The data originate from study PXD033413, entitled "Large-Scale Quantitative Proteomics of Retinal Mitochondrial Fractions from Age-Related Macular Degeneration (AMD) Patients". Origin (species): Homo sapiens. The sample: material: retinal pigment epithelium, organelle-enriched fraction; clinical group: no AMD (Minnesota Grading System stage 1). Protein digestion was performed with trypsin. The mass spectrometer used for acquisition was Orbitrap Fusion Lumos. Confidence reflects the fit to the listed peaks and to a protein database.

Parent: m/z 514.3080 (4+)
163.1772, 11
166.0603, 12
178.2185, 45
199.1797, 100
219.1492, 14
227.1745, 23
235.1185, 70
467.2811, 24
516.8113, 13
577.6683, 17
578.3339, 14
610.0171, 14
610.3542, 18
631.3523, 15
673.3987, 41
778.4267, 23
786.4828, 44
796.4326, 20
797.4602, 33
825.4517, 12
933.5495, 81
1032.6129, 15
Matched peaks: y5 673.3987; y6 +L 786.4828; y7 +F 933.5495; y7^2+ 467.2811; y8 +V 1032.6129; y8^2+ 516.8113; y13^2+ 797.4602; y14^3+ +H 577.6683; y15^3+ +P 610.0171; b2 +LI 227.1745; a2 199.1797; int. PH 235.1185; y15^3+ M+1 610.3542
Interpretation: LIPHTVLTFVFLEQLRK
Reliability: 90%
Mods: none | Elemental formula: C99H160N24O23 | Calculated mass: 2053.2088 Da | Bonds covered: 7 of 16 | Protein: Mitochondrial dicarboxylate carrier (SLC25A10, Q9UBX3) | Protein's organism: Homo sapiens | Order not fixed by the main ion series: T5-F9, E13-K17